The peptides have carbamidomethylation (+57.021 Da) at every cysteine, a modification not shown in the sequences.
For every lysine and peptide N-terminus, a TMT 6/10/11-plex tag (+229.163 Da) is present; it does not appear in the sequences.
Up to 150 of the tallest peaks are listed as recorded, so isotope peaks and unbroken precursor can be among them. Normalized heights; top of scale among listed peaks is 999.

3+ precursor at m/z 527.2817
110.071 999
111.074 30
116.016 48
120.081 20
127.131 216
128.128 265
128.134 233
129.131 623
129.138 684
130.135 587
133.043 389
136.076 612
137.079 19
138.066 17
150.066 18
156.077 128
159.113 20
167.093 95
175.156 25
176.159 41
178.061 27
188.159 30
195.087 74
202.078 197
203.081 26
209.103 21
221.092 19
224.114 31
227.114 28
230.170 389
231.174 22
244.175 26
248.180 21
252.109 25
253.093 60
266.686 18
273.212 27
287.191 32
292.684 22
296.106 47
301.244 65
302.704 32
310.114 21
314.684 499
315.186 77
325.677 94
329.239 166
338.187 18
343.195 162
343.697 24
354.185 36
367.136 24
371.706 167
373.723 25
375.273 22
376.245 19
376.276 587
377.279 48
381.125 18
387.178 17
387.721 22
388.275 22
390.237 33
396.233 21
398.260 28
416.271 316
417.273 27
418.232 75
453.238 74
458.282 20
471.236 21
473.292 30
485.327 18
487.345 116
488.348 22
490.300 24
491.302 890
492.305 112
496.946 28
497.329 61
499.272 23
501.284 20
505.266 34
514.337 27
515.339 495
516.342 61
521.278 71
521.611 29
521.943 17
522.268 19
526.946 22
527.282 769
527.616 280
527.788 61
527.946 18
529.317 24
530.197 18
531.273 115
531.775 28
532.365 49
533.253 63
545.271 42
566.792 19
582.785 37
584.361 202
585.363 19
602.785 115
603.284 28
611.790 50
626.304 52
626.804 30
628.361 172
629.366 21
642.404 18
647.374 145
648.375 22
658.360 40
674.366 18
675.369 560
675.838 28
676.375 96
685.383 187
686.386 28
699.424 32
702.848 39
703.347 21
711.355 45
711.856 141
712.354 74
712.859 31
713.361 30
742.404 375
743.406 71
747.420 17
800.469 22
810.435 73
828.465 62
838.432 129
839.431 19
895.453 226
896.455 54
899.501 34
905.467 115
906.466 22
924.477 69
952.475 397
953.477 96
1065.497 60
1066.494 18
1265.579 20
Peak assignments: 376.276 is y1 +K, 491.302 is y2 +D, 628.361 is y3 +H, 314.684 is y3^2, 685.383 is y4 +G, 343.195 is y4^2, 742.404 is y5 +G, 371.706 is y5^2, 905.467 is y6 +Y, 453.238 is y6^2, 1065.497 is y7 +C, 533.253 is y7^2, 582.785 is y8^2 +V, 626.304 is y9^2 +S, 329.239 is b1 +V, 416.271 is b2 +S, 515.339 is b3 +V, 675.369 is b4 +C, 838.432 is b5 +Y, 895.453 is b6 +G, 952.475 is b7 +G, 545.271 is b8^2 +H, 602.785 is b9^2 +D, 473.292 is y2-18, 398.260 is b2-18, 497.329 is b3-18, 301.244 is a1, 388.275 is a2, 487.345 is a3, 647.374 is a4, 810.435 is a5, 924.477 is a7, 521.278 is precursor-18^3, 527.282 is precursor^3, 167.093 is int. GH-28, 195.087 is int. GH, 221.092 is int. YG, 252.109 is int. GGH, 253.093 is int. HD, 310.114 is int. GHD, 367.136 is int. GGHD, 381.125 is int. CYG, 110.071 is imm. H, 133.043 is imm. C(cam), 136.076 is imm. Y, 230.170 is whole tag, 127.131 is reporter ion, 128.128 is reporter ion, 128.134 is reporter ion, 129.131 is reporter ion, 129.138 is reporter ion, 130.135 is reporter ion, 111.074 is imm. H 13C, 137.079 is imm. Y 13C, 231.174 is whole tag 13C, 315.186 is y3^2 13C, 343.697 is y4^2 13C, 377.279 is y1 13C, 417.273 is b2 13C, 488.348 is a3 13C, 492.305 is y2 13C, 516.342 is b3 13C, 521.611 is precursor-18^3 13C, 521.943 is precursor-18^3 13C2, 527.616 is precursor^3 13C, 527.946 is precursor^3 13C2, 603.284 is b9^2 13C, 626.804 is y9^2 13C, 629.366 is y3 13C, 648.375 is a4 13C, 676.375 is b4 13C, 686.386 is y4 13C, 743.406 is y5 13C, 839.431 is b5 13C, 896.455 is b6 13C, 906.466 is y6 13C, 953.477 is b7 13C, 1066.494 is y7 13C
Possible peptides:
- VSVCYGGHDK: near certain
Mass error: +0.2 ppm | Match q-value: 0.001 | Precursor neutral mass: 1578.823 Da | Order taken from the database: none

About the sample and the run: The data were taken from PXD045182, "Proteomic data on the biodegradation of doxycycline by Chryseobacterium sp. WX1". The specimen is from Chryseobacterium sp. P567. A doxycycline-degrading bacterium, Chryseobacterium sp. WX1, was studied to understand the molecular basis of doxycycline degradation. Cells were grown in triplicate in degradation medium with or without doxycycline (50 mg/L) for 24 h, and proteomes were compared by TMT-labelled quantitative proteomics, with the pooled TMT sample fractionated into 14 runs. Sample conditions: strain: WX1; material: cells; time: 24 h; medium: doxycycline degradation medium. Proteins were proteolysed with trypsin. Fragmentation was carried out by HCD, with Orbitrap Exploris 480 as the instrument.